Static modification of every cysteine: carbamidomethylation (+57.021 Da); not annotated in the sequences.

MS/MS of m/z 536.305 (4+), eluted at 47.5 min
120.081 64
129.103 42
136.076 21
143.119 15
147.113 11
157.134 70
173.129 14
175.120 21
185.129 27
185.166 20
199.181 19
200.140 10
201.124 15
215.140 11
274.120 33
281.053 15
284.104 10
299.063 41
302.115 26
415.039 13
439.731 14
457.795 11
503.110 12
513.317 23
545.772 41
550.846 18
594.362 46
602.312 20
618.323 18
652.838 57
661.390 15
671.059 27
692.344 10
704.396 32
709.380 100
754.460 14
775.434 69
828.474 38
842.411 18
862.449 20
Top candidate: MNLKPEEISSVIKEQIKR (0.90)
Chemical formula: C93H164N26O29S
Calculated monoisotopic mass: 2141.1878 Da
Share of listed intensity explained: 17%
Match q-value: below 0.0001
Observed mass: 2141.191 Da
Order not fixed by the main ion series: N2-K4, P5-E7, S10-V11, I12-K17
Explained peaks:
175.120 → y1
200.140 → y3-NH3^2
457.795 → y7^2
550.846 → y9^2
594.362 → y10^2
671.059 → y17^3
828.474 → y14^2
842.411 → b7

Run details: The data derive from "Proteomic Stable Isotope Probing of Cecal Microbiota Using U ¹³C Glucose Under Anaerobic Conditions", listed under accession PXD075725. Sample conditions: organism: mouse cecal microbiota; treatment: 100% U-13C glucose labelling; medium: deoxygenated M9 medium with 0.3 g/L sodium thioglycolate; setting: anaerobic incubation. Enzyme: trypsin. Measured on Orbitrap Fusion Lumos (HCD).